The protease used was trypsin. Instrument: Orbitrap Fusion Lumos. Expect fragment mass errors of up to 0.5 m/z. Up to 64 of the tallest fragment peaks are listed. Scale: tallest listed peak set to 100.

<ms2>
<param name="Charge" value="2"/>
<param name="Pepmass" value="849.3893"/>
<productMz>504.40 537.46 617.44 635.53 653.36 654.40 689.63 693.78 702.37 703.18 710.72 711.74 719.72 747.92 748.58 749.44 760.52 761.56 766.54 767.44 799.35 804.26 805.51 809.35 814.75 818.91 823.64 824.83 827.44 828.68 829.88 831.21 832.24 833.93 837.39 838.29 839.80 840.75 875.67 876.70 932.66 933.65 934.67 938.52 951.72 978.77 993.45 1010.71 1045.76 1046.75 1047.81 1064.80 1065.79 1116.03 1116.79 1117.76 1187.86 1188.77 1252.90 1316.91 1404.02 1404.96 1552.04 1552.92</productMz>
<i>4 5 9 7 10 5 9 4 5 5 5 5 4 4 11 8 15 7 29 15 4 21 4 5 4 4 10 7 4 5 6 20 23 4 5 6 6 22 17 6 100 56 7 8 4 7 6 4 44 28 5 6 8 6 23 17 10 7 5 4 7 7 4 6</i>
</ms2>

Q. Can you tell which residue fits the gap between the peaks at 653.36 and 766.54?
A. The difference is 113.18, which corresponds to leucine or isoleucine (L/I), residue mass 113.08.

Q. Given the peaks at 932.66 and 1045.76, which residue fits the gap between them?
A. The spacing of 113.10 matches leucine or isoleucine (L/I), whose residue mass is 113.08.

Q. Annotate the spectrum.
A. 689.63 = y6; 760.52 = y7; 875.67 = y8; 932.66 = y9; 1045.76 = y10; 1116.79 = y11; 1187.86 = y12; 1316.91 = y13; 1404.02 = y14; 653.36 = b6; 766.54 = b7; 823.64 = b8; 938.52 = b9; 635.53 = b6-H2O; 748.58 = b7-H2O; 840.75 = precursor-H2O(2+); 654.40 = b6 iso1; 761.56 = y7 iso1; 767.44 = b7 iso1; 824.83 = b8 iso1; 876.70 = y8 iso1; 933.65 = y9 iso1; 1046.75 = y10 iso1; 1117.76 = y11 iso1; 1188.77 = y12 iso1; 1404.96 = y14 iso1

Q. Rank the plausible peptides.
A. YMSEAALGDANEDAIK [99%]

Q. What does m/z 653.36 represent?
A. The peak at m/z 653.36 is the ion b6, which here means the first 6 residues (YMSEAA), charge 1+.

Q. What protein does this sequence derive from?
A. Ribulose bisphosphate carboxylase/oxygenase activase, chloroplastic (SELMODRAFT_445595, D8SJU9), residues 421 to 436 (other genes whose proteins hold it: 1).

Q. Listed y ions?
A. y6, y7, y8, y9, y10, y11, y12, y13 and y14.

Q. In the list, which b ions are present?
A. b6, b7, b8 and b9.